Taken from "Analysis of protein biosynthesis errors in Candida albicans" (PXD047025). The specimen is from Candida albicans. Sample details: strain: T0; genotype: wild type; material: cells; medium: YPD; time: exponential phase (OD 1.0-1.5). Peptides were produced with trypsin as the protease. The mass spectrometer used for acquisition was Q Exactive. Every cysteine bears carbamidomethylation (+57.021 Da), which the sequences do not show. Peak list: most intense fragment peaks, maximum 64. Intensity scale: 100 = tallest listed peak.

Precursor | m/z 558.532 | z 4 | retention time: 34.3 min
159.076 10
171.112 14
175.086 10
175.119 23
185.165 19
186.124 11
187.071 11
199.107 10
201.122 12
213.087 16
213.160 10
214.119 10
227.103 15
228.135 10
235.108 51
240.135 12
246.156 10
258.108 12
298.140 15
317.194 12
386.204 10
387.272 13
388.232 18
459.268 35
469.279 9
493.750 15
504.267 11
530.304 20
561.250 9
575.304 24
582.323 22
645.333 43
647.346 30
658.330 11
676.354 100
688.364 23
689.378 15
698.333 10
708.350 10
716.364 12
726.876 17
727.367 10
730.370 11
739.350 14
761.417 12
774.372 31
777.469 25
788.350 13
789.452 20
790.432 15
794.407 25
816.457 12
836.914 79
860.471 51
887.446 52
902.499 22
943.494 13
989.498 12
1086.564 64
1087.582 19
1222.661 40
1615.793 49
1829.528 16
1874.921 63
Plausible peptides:
1. AAADAGKTEDKSPEAITADLEK, probable, 90%
Calculated monoisotopic mass: 2230.0965 Da | Matched intensity: 21% | Backbone bonds with an ion: 6 of 21 | From protein: Nascent polypeptide-associated complex subunit alpha (EGD2, Q5ANP2) | Location: 96-117 | Protein's organism: Candida albicans | Neutral mass: 2230.099 Da | Residues the ladder does not order: D4-S12, P13-E14, A15-I16, D19-K22
Peak assignments:
159.076 10 n/a
171.112 14 n/a
175.086 10 n/a
175.119 23 n/a
185.165 19 n/a
186.124 11 a3
187.071 11 n/a
199.107 10 n/a
201.122 12 n/a
213.087 16 n/a
213.160 10 n/a
214.119 10 b3
227.103 15 n/a
228.135 10 n/a
235.108 51 n/a
240.135 12 n/a
246.156 10 n/a
258.108 12 int. AAD
298.140 15 int. PEA
317.194 12 n/a
386.204 10 n/a
387.272 13 n/a
388.232 18 n/a
459.268 35 n/a
469.279 9 n/a
493.750 15 n/a
504.267 11 y4
530.304 20 n/a
561.250 9 n/a
575.304 24 y5
582.323 22 n/a
645.333 43 n/a
647.346 30 n/a
658.330 11 n/a
676.354 100 y6
688.364 23 n/a
689.378 15 n/a
698.333 10 n/a
708.350 10 n/a
716.364 12 n/a
726.876 17 n/a
727.367 10 n/a
730.370 11 n/a
739.350 14 n/a
761.417 12 n/a
774.372 31 n/a
777.469 25 n/a
788.350 13 n/a
789.452 20 n/a
790.432 15 n/a
794.407 25 n/a
816.457 12 n/a
836.914 79 n/a
860.471 51 y8
887.446 52 n/a
902.499 22 n/a
943.494 13 n/a
989.498 12 n/a
1086.564 64 y10
1087.582 19 n/a
1222.661 40 n/a
1615.793 49 n/a
1829.528 16 n/a
1874.921 63 n/a